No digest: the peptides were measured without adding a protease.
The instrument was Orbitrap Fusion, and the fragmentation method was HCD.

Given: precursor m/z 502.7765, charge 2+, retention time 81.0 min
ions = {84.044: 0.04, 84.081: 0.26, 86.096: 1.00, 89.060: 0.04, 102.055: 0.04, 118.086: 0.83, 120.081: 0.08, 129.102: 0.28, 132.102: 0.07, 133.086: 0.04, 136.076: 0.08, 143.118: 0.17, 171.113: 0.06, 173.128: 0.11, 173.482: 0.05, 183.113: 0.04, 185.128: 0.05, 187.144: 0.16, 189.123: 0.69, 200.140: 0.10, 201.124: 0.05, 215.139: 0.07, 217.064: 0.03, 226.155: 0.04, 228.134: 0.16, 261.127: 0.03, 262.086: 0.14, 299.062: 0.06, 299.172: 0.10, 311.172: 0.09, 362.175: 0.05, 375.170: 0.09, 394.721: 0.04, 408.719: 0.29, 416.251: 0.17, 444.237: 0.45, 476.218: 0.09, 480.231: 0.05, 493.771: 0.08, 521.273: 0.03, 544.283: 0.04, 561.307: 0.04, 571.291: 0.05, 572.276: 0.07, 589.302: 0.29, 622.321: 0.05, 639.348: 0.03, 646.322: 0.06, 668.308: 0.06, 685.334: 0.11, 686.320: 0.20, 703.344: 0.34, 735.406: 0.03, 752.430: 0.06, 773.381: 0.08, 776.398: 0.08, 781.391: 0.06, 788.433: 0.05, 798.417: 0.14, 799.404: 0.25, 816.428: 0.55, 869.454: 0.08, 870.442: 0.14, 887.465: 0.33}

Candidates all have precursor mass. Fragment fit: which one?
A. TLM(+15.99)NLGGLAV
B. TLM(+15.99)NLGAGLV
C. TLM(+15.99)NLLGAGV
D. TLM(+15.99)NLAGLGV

A - TLM(+15.99)NLGGLAV. Ion matches (b and y): 11 for A, 8 for B, 7 for C and 7 for D.

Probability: 99%
Fragment assignments:
86.10  imm L/I
118.09  y1
171.11  y2-H2O
185.13  internal LA
187.14  a2
189.12  y2
200.14  internal NL-CO
215.14  b2
228.13  internal NL
261.13  internal LM(+15.99)
262.09  internal M(+15.99)N
299.17  internal GGLA
362.18  b3
375.17  internal LM(+15.99)N
416.25  y5
476.22  b4
493.77  p-H2O++
561.31  a5
571.29  b5-H2O
572.28  b5-NH3
589.30  b5
639.35  b7-CH4SO
646.32  b6
685.33  b7-H2O
686.32  b7-NH3
703.34  b7
752.43  b8-CH4SO
773.38  y8-NH3
788.43  a8
798.42  b8-H2O
799.40  b8-NH3
816.43  b8
869.45  b9-H2O
870.44  b9-NH3
887.47  b9